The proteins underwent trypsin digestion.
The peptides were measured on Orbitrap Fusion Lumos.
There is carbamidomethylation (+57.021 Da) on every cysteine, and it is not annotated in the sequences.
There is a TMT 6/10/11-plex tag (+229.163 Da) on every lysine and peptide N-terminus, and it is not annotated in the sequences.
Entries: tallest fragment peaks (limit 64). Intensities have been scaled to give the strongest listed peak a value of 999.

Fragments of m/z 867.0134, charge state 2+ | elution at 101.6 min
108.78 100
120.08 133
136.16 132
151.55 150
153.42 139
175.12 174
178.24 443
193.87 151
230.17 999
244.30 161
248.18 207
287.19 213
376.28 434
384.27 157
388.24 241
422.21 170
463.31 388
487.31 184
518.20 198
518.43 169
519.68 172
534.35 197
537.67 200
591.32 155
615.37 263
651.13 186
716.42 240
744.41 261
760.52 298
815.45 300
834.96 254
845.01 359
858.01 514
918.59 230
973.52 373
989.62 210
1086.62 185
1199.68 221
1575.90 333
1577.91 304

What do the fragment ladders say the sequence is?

In neutral form, the 2+ precursor at m/z 867.0134 has a mass of 1732.012 Da.

The y-ion series, read from the C-terminus, with a start of 19.018 (water plus a proton):
y1 376.28: +357.26 = K(+229.16)
y2 463.31: +87.03 = S
y3 534.35: +71.04 = A
y5 760.52: +226.17 = a gap consistent with L/I + L/I
y7 918.59: +158.07 = a mass that would fit A + S, or G + T
y8 989.62: +71.03 = A
MH+ - last y ion: 743.40 = an unread stretch

The b ions, taken from the N-terminus, build up from a proton (1.007):
b1 287.19: +286.18 = G with the terminal +229.16
b2 388.24: +101.05 = T
b3 487.31: +99.07 = V
b4 615.37: +128.06 = Q
b5 744.41: +129.04 = E
b6 815.45: +71.04 = A
b8 973.52: +158.07 = a mass that would fit A + S, or G + T
b10 1199.68: +226.16 = a gap consistent with L/I + L/I
From the last b ion to the whole peptide (MH+ - H2O): 515.33 = an unread stretch

So far the sequence reads GTVQEA[158.07][226.16]ASK, with masses in place of the unread parts.

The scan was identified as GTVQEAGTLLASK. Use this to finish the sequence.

GT weighs 158.069, for the gap of 158.07.
LL weighs 226.168, for the gap of 226.16.
Whole peptide: calculated 1732.014 Da, measured 1732.012.

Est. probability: 0.99
Peak labels:
230.17: cleaved tag
287.19: b1
376.28: y1
388.24: b2
463.31: y2
487.31: b3
534.35: y3
615.37: b4
716.42: a5
744.41: b5
760.52: y5
815.45: b6
858.01: parent-H2O²⁺
918.59: y7
973.52: b8
989.62: y8
1199.68: b10